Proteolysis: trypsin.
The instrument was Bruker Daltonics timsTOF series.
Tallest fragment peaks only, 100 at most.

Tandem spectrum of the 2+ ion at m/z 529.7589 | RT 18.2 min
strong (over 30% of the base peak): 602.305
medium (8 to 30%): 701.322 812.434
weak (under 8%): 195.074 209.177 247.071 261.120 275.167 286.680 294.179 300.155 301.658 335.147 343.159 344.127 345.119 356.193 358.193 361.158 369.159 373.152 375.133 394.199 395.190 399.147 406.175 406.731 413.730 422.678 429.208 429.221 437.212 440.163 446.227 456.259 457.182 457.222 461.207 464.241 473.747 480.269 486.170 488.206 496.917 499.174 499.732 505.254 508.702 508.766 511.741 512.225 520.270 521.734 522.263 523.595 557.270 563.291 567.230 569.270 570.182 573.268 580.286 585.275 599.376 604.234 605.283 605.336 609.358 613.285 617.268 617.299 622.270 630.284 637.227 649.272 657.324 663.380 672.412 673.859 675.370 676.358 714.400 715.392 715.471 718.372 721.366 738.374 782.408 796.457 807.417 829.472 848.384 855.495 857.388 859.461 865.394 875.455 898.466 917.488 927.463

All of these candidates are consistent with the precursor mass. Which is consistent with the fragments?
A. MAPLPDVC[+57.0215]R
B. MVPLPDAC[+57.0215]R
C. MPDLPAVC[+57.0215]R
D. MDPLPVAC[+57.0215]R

Answer: D
In terms of matched b and y ions, the counts are 3 for A, 3 for B, 9 for C and 12 for D.

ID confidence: 99%
Marked peaks: b2 = 247.07, y5^2 = 301.66, y2 = 335.15, b3 = 344.13, y6^2 = 358.19, y7^2 = 406.73, y8^2 = 464.24, y4 = 505.25, y5-NH3 = 585.28, y5 = 602.31, y6 = 715.39, y7 = 812.43, y8 = 927.46